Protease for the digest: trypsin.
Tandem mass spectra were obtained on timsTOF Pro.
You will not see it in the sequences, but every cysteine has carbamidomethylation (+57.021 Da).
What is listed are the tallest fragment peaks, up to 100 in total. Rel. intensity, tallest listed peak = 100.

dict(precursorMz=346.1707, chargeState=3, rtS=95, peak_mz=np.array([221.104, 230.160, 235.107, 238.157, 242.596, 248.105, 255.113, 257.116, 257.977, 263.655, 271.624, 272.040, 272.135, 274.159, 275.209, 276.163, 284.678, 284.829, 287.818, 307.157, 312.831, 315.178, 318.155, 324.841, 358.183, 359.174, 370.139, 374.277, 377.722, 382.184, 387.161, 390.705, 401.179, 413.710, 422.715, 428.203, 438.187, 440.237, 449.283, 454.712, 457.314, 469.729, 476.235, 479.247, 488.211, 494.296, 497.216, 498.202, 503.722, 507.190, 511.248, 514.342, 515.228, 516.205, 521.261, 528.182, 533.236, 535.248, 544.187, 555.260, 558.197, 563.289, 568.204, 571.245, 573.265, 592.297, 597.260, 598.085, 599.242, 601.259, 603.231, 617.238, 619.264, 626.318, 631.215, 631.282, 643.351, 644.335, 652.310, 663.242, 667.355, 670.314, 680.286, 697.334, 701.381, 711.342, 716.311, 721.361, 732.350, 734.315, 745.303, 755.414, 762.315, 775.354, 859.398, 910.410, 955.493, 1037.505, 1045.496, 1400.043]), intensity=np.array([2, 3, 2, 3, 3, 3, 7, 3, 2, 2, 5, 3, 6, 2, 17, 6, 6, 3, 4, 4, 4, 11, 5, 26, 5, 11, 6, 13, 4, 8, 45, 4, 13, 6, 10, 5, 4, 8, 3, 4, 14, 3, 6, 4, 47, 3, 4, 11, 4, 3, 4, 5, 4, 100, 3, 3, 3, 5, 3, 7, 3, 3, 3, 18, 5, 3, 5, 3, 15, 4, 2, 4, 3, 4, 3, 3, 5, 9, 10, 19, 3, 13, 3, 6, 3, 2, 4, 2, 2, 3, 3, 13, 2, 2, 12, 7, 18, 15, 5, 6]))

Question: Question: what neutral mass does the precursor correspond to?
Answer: 1035.490 Da = 3 × (m/z − 1.00728).

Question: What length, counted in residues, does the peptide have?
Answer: 8 residues long.

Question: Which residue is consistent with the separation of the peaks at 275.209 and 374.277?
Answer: Gap of 99.068 observed, consistent with residue mass 99.068 for valine (V).

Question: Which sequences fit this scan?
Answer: {"DRDEM[+15.9949]VKK": "strong"}

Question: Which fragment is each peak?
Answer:
255.113	b2-NH3
272.135	b2
275.209	y2
324.841	prec-CH4SO^3
359.174	a3
370.139	b3-NH3
374.277	y3
387.161	b3
401.179	int. RDE
457.314	y4-CH4SO
488.211	a4
498.202	b4-H2O
516.205	b4
599.242	b5-CH4SO
663.242	b5
701.381	y6-CH4SO
734.315	a6
762.315	b6

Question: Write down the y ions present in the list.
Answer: y2 and y3.

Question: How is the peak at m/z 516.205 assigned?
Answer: The ion b4 accounts for m/z 516.205: the first 4 residues (DRDE), charge 1+.